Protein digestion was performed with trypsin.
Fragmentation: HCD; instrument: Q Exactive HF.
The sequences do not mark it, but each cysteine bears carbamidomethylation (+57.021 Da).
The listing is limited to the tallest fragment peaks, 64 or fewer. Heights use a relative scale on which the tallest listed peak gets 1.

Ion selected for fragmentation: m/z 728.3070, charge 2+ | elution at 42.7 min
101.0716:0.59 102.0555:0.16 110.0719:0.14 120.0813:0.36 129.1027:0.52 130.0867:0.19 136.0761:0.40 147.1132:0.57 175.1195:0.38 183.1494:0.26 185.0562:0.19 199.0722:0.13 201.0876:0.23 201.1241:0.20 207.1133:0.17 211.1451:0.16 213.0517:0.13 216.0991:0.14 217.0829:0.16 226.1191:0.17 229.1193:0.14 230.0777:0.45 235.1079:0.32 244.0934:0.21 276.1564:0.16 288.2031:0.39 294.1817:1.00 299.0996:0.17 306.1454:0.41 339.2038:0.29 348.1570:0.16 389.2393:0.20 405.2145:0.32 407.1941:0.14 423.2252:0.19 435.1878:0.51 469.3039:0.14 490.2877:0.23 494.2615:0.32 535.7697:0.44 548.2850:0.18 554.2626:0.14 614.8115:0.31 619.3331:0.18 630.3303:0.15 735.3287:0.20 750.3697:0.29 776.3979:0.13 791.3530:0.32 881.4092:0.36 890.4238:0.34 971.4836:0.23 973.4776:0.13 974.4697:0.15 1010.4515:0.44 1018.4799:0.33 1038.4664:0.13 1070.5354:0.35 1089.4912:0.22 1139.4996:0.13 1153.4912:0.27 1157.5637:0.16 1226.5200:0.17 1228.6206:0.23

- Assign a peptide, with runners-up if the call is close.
  DNSEEMMETIEK
ID confidence: 99%

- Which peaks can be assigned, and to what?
  102.0555 imm(E), 129.1027 y1-H2O, 130.0867 y1-NH3, 147.1132 y1, 213.0517 b2-NH3, 230.0777 b2, 276.1564 y2, 299.0996 b3-H2O, 389.2393 y3, 490.2877 y4, 619.3331 y5, 750.3697 y6, 881.4092 y7, 1010.4515 y8, 1139.4996 y9, 1226.5200 y10

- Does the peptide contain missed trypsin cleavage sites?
  None.

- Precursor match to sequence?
  With a calculated m/z of 728.3025, the error comes to +6.1 ppm.

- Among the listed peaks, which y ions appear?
  y1, y2, y3, y4, y5, y6, y7, y8, y9 and y10.

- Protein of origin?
  procollagen-proline 4-dioxygenase (LOC116299395, A0A6P8IE07, Actinia tenebrosa), residues 109 to 120.